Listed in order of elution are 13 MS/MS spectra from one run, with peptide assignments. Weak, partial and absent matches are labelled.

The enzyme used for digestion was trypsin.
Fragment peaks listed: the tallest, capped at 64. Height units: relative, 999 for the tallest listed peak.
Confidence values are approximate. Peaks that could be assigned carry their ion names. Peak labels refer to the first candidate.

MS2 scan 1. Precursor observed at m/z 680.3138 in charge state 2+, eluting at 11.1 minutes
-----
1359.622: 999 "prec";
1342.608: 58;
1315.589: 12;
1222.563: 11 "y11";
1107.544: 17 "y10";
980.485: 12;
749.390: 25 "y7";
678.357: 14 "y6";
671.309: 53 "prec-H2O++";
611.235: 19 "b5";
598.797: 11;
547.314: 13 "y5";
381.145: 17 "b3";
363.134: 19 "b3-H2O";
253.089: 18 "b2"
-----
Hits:
1. HDQTEAMTLGTR [confident]

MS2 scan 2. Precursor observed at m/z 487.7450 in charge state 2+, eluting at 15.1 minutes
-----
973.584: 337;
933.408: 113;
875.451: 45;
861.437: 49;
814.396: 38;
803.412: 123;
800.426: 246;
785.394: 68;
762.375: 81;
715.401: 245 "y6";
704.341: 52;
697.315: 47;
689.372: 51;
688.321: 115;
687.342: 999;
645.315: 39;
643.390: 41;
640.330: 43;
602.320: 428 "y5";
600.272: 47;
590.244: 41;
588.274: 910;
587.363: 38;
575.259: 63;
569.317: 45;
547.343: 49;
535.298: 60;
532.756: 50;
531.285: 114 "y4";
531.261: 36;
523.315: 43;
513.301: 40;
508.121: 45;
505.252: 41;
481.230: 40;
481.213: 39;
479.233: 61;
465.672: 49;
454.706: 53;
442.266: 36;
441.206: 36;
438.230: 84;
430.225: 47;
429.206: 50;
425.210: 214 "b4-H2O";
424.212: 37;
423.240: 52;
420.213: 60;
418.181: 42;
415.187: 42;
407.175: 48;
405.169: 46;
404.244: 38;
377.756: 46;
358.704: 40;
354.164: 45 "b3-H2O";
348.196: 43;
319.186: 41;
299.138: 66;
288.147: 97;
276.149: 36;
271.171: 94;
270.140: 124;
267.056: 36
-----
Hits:
1. EEIADQIR selected as M+1 [tentative]
2. SSIVYYSR [doubtful]
More than one peptide fits the precursor and some of the fragments.

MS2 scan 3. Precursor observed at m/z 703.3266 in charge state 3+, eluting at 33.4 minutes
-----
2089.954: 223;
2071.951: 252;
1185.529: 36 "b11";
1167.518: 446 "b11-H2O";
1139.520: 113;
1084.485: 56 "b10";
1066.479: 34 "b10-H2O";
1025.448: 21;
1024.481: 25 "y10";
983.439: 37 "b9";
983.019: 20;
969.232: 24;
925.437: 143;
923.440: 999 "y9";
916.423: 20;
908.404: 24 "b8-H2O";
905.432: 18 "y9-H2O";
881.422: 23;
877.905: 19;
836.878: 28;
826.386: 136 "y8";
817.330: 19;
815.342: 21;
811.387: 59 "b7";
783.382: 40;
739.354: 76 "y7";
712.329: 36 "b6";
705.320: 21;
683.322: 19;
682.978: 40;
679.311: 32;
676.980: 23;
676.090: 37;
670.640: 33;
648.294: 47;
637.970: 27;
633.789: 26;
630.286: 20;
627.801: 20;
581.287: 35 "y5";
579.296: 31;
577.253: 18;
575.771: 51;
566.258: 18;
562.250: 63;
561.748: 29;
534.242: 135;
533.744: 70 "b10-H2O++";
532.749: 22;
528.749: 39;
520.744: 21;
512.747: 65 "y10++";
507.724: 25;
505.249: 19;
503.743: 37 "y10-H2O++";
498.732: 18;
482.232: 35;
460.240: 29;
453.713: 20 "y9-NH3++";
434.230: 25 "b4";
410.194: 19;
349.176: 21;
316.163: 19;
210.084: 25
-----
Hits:
1. SAFKDYVDGTTPSGTAAYEK [fairly confident]

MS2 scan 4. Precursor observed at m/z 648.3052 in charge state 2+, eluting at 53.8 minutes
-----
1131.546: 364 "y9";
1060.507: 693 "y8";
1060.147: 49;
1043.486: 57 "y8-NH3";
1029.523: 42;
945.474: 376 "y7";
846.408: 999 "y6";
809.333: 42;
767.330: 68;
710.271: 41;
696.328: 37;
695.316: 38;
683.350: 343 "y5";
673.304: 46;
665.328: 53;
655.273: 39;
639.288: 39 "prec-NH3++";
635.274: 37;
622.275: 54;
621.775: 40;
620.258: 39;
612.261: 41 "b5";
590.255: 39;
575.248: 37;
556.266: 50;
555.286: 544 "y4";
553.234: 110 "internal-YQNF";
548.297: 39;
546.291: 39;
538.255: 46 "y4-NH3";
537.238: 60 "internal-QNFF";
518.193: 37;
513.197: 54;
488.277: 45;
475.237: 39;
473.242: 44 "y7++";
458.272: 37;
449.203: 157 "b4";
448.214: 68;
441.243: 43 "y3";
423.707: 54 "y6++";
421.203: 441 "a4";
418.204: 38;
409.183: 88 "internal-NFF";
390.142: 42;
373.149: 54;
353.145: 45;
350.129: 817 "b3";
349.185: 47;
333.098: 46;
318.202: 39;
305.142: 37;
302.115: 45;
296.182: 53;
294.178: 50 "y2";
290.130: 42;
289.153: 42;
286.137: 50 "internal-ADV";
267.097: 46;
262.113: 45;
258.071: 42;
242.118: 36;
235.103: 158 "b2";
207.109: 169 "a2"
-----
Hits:
1. YADVYQNFFK selected as M+1 [confident]

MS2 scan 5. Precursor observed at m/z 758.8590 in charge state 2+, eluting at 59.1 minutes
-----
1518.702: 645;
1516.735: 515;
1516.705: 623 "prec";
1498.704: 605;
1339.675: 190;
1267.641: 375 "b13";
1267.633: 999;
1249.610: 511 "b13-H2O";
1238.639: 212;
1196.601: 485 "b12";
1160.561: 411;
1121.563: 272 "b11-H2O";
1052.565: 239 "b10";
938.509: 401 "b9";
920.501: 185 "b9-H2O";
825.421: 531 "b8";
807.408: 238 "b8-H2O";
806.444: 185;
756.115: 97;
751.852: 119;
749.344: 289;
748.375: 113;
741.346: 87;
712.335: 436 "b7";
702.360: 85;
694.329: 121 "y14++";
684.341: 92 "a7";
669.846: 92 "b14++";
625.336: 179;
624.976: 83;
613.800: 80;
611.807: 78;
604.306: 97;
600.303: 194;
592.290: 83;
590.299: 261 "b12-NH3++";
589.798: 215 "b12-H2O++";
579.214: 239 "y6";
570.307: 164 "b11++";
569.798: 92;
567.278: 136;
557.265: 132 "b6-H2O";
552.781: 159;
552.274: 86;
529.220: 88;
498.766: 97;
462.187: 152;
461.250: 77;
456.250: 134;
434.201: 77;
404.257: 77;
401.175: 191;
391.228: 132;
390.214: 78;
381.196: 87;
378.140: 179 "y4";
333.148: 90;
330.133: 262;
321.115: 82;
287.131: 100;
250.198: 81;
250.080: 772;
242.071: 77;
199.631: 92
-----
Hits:
1. EAGGFLHLINSGAAC[Carbamidomethyl] [confident]

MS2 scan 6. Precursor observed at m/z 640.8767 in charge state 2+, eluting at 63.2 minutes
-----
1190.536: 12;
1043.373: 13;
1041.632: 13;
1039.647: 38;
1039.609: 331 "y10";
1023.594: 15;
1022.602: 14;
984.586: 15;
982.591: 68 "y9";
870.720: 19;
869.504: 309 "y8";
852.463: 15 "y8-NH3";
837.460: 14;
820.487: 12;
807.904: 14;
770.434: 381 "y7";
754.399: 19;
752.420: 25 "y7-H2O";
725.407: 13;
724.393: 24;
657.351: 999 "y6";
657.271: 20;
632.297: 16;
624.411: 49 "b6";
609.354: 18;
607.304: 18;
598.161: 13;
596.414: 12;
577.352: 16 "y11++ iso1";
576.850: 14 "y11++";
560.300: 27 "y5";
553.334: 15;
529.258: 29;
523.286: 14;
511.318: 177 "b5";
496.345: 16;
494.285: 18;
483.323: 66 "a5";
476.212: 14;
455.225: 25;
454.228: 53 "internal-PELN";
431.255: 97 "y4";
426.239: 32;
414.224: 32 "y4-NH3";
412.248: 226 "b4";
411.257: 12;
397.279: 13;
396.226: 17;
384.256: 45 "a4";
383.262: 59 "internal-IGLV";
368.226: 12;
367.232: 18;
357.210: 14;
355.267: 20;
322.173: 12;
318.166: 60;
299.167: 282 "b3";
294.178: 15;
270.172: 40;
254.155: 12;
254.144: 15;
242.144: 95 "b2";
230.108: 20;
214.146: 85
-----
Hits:
1. [Carbamidomethyl]-AIGLVIPELNGK [fairly confident]

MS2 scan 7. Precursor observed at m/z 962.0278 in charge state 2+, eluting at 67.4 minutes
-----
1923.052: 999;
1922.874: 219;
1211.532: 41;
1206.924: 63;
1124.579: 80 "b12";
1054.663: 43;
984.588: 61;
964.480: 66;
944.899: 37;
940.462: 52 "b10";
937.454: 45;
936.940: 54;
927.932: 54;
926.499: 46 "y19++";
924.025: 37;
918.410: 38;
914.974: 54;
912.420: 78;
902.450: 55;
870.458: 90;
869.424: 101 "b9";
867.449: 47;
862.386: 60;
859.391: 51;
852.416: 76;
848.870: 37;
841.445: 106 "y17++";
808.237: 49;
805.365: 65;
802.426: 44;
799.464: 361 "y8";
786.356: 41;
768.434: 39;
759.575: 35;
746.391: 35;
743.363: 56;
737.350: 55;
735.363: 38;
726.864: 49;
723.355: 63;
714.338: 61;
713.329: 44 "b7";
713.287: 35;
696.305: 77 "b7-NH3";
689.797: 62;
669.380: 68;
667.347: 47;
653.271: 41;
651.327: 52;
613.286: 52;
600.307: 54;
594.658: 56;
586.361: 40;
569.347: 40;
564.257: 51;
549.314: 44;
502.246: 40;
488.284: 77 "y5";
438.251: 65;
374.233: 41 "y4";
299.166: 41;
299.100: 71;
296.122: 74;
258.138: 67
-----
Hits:
1. ALGEENVGVAALPTINIGGK [leaning]

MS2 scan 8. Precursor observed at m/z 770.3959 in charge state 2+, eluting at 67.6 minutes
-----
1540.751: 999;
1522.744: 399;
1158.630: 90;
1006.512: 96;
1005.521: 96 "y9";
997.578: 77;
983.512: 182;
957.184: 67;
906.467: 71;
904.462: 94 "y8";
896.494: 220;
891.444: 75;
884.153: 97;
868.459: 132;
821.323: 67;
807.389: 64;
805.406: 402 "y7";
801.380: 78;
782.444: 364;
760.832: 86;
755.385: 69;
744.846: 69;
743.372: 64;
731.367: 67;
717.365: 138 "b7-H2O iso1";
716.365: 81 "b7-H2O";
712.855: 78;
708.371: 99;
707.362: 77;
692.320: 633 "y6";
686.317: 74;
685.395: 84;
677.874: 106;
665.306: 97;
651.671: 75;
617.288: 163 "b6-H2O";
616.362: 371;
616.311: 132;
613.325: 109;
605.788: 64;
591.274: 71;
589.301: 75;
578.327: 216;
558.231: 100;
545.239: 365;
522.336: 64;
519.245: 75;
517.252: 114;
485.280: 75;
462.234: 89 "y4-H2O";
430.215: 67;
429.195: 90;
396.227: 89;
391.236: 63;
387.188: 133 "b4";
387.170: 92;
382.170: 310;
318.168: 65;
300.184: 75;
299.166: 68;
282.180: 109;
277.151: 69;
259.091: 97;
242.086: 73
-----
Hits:
1. ISADFTVIPDDFAK selected as M+1 [fairly confident]

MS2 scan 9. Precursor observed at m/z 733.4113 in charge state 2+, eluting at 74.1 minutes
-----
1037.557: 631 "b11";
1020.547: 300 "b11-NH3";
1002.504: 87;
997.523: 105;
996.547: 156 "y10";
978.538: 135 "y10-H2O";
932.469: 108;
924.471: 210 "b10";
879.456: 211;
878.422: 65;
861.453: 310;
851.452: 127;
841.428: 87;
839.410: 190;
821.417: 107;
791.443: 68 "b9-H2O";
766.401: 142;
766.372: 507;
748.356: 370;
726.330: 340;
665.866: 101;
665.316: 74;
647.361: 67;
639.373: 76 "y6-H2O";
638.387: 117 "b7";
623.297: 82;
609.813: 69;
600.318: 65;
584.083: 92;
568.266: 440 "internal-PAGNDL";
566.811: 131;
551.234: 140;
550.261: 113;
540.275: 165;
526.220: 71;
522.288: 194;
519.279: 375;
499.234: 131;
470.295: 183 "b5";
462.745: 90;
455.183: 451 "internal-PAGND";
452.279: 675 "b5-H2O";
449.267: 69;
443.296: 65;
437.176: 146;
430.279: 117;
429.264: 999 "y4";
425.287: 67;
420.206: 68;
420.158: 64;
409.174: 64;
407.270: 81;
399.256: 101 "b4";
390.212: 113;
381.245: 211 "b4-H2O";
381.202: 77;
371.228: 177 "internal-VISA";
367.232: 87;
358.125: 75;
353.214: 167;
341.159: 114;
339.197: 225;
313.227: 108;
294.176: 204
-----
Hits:
1. VVISAPAGNDLPTIV [leaning]

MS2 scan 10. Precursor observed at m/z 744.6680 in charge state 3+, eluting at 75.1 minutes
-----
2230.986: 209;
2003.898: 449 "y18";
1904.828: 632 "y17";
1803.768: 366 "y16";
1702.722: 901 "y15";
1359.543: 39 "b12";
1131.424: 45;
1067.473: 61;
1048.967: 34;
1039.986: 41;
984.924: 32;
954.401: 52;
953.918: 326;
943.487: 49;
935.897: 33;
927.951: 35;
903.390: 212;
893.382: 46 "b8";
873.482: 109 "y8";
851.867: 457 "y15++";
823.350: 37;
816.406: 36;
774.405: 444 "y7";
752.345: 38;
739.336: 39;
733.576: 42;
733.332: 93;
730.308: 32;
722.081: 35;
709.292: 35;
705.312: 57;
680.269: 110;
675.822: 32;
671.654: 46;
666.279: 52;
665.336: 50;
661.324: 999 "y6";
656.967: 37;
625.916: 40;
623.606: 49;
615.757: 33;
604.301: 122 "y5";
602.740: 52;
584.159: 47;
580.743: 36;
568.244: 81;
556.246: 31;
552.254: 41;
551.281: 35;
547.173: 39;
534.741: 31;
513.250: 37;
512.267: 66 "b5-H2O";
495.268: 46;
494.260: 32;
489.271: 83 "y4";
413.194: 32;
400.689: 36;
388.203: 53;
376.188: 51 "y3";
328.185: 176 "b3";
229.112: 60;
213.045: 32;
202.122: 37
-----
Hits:
1. VEVTTPEDYMGDVIGDINSR with a sodium ion in place of a proton (+21.982 Da) (unlocalised) [fairly confident]

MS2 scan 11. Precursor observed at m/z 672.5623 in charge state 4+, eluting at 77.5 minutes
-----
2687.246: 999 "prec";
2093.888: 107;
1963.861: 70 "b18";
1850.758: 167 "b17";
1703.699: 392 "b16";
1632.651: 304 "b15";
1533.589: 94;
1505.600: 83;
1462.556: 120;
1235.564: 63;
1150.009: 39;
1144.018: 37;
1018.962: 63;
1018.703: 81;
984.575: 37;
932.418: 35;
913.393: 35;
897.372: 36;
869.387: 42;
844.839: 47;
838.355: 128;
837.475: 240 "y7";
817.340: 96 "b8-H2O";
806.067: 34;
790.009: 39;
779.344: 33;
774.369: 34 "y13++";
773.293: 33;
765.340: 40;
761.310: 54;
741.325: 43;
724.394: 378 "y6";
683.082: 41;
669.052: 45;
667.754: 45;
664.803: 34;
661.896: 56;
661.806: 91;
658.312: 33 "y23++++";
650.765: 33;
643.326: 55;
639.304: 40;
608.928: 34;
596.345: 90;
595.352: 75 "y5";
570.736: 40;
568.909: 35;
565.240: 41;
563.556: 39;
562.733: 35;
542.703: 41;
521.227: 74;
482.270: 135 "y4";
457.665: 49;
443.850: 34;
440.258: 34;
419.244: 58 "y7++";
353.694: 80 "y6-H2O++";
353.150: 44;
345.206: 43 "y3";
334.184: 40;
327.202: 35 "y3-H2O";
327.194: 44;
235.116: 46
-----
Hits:
1. GITEPTPTFSAC[Carbamidomethyl]FGQAFLELHPTK, carrying a calcium ion in place of two protons (+37.947 Da) at an undetermined site [tentative]

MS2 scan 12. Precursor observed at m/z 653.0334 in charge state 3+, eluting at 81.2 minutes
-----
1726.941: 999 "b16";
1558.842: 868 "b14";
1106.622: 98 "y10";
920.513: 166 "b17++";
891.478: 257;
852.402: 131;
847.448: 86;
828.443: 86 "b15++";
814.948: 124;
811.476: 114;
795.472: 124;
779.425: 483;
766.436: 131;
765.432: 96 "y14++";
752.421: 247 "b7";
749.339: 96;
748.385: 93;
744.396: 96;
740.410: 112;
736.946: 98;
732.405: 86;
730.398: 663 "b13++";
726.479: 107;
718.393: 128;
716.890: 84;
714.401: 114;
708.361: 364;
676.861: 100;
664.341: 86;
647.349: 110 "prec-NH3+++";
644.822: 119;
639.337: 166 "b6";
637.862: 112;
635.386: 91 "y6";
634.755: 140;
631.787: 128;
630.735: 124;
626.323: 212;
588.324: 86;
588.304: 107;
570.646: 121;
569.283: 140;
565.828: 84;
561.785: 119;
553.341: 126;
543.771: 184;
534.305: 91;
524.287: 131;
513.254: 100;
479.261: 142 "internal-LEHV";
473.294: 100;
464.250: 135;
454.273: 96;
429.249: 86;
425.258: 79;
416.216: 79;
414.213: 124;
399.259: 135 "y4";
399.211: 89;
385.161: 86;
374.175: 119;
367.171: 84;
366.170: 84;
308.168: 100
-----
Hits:
1. DALKPNLVQTLEHVPAIV [confident]

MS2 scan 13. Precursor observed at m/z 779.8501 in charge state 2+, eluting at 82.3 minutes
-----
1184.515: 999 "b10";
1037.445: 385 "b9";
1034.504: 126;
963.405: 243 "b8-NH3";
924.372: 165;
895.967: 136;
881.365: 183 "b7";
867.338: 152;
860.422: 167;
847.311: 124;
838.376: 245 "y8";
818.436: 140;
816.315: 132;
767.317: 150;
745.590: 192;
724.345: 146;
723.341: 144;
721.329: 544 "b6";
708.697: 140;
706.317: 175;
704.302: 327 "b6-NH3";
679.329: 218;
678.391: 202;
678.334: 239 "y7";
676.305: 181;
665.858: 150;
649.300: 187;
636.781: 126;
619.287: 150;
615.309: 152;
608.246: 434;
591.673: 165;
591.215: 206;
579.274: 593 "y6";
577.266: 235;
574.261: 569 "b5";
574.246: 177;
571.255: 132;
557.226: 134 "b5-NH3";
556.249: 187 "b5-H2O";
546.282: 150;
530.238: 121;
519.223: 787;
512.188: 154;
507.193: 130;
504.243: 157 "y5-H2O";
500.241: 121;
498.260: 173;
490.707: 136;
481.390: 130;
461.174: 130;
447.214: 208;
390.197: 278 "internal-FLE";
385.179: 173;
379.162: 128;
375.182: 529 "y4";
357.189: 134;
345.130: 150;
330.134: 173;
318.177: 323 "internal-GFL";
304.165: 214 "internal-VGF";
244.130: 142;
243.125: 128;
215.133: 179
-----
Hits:
1. ITNNMFC[Carbamidomethyl]VGFLEGG [fairly confident]